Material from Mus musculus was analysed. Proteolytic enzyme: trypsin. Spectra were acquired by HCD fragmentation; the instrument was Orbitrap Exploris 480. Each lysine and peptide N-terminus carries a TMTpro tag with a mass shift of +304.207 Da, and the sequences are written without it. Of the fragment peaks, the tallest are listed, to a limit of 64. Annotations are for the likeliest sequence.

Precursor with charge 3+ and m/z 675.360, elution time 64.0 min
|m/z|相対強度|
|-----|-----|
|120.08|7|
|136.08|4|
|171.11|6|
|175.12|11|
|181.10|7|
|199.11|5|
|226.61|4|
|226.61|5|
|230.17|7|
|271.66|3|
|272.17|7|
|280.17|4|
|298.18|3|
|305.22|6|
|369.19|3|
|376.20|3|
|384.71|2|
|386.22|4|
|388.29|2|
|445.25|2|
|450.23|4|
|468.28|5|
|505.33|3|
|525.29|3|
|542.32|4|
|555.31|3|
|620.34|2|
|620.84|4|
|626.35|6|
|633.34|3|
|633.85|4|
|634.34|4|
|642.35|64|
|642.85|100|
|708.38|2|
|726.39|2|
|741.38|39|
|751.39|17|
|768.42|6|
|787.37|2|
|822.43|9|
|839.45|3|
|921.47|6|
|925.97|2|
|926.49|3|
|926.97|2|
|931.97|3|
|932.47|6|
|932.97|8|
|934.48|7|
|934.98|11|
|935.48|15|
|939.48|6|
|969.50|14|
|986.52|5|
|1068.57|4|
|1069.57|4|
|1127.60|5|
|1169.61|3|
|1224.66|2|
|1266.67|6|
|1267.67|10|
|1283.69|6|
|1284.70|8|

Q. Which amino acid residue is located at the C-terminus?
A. Arginine (R).

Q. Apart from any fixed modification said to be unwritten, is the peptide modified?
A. No modification to report.

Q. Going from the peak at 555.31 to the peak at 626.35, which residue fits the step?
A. The spacing comes out at 71.04. That corresponds to alanine (A), residue mass 71.04.

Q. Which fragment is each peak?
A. 175.12 = y1, 272.17 = y2, 386.22 = y3, 542.32 = y4, 271.66 = y4²⁺, 768.42 = y6, 384.71 = y6²⁺, 839.45 = y7, 986.52 = y8, 1283.69 = y11, 642.35 = y11²⁺, 468.28 = b1, 555.31 = b2, 626.35 = b3, 741.38 = b4, 939.48 = b6, 369.19 = y3-NH3, 525.29 = y4-NH3, 751.39 = y6-NH3, 376.20 = y6-NH3²⁺, 822.43 = y7-NH3, 969.50 = y8-NH3, 1068.57 = y9-NH3, 1169.61 = y10-NH3, 1266.67 = y11-NH3, 633.34 = y11-H2O²⁺, 921.47 = b6-H2O, 171.11 = int(PT-CO), 181.10 = int(PT-H2O), 199.11 = int(PT), 280.17 = int(PTV-H2O), 298.18 = int(PTV), 445.25 = int(PTVF), 120.08 = Imm-F, 136.08 = Imm-Y, 305.22 = cleaved tag, 633.85 = y11-H2O²⁺+i, 642.85 = y11²⁺+i, 1069.57 = y9-NH3+i, 1267.67 = y11-NH3+i, 1284.70 = y11+i

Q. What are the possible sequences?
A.
#1 YSADPTVFAPERNPR [0.99]

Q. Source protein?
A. Receptor tyrosine-protein kinase erbB-4 (Erbb4, Q61527), residues 1128 to 1142.